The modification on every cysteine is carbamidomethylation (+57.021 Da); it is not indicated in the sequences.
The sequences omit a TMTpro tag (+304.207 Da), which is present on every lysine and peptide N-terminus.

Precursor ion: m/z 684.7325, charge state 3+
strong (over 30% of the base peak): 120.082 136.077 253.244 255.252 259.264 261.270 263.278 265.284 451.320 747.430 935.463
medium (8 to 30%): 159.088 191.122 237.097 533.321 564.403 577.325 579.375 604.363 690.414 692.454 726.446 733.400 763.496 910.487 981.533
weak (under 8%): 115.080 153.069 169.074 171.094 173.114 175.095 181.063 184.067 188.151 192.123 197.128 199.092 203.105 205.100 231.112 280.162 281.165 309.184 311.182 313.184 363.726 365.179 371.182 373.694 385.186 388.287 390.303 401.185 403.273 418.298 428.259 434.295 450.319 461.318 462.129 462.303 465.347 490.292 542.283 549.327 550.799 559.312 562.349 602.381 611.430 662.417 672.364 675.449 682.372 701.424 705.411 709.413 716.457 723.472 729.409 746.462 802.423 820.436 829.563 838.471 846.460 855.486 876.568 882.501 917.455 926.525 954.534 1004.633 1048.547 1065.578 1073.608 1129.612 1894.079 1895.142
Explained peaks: 451.320 = y1+, 564.403 = y2+, 692.454 = y3+, 763.496 = y4+, 876.568 = y5+, 1004.633 = y6+, 418.298 = b1+, 533.321 = b2+, 604.363 = b3+, 733.400 = b4+, 820.436 = b5+, 935.463 = b6+, 1048.547 = b7+, 434.295 = y1-NH3+, 746.462 = y4-NH3+, 802.423 = b5-H2O+, 917.455 = b6-H2O+, 390.303 = a1+, 705.411 = a4+
Putative peptide: LDAESDLQLAQIK
How sure: 0.99
Monoisotopic mass: 2051.1760 Da
Mass error: -0.1 ppm
Matched intensity: 16%
Residues whose order the peaks leave open: none
Probably mixed in: GQSLGYAFAEFQK, charge 3, m/z 685.37; its peaks: 490.292 = b2+, 577.325 = b3+, 579.375 = y2+, 690.414 = b4+, 726.446 = y3+, 747.430 = b5+, 855.486 = y4+, 926.525 = y5+, 981.533 = b7+

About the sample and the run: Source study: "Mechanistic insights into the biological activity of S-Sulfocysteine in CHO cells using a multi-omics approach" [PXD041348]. The sample analysed here came from Cricetulus griseus. Experimental condition: run type: fraction series; strain: CHO-K1 GS; material: cells; extract: tryptic peptides, high pH reversed-phase fraction; fraction: fraction 3. Protease used: trypsin. The peptides were measured on timsTOF Pro.